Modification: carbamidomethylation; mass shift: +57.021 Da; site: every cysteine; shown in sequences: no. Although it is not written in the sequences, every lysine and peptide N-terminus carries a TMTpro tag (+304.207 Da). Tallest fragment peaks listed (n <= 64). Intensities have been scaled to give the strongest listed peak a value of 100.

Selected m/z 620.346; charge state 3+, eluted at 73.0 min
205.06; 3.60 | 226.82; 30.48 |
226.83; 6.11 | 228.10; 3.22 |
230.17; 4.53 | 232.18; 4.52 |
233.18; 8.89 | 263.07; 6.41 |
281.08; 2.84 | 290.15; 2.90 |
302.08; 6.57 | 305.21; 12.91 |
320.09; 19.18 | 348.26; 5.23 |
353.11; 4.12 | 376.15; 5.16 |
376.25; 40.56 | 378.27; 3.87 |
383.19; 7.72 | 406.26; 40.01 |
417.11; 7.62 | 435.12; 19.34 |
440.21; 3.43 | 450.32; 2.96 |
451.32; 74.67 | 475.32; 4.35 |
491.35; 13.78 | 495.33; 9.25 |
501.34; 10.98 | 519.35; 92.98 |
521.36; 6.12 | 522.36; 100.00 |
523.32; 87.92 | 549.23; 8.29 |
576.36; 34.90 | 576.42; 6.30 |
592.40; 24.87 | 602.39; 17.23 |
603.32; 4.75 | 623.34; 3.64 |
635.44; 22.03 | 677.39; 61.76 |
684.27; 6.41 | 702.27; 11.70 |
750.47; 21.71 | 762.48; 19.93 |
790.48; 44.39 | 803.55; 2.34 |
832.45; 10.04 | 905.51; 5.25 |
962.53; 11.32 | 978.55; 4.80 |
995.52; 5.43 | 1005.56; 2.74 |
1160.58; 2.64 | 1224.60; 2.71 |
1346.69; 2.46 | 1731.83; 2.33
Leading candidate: AFPGLN(+0.98)GM(+15.99)DLAK (0.99)
PTMs: deamidation on N6 and oxidation on M8 | Elemental formula: C71[13C]14H137N15[15N]4O24S | Calculated mass: 1858.0156 Da | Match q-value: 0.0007 | Observed mass: 1858.016 Da | Order taken from the database: P3-G4
Fragment annotation: 205.06 -> internal GM(+15.99), 263.07 -> internal M(+15.99)D, 305.21 -> intact tag, 320.09 -> internal N(+0.98)GM(+15.99), 348.26 -> a(1), 376.15 -> internal M(+15.99)DL, 376.25 -> b(1), 383.19 -> internal PGLN(+0.98), 435.12 -> internal N(+0.98)GM(+15.99)D, 440.21 -> internal PGLN(+0.98)G, 451.32 -> y(1), 495.33 -> a(2), 522.36 -> y(2), 523.32 -> b(2), 635.44 -> y(3), 677.39 -> b(4), 750.47 -> y(4), 762.48 -> a(5), 790.48 -> b(5), 905.51 -> b(6), 962.53 -> b(7), 1005.56 -> y(7)-CH4SO, 1160.58 -> b(9)-CH4SO

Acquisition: Peptides were produced with trypsin as the protease. Instrument of acquisition: Orbitrap Fusion Lumos.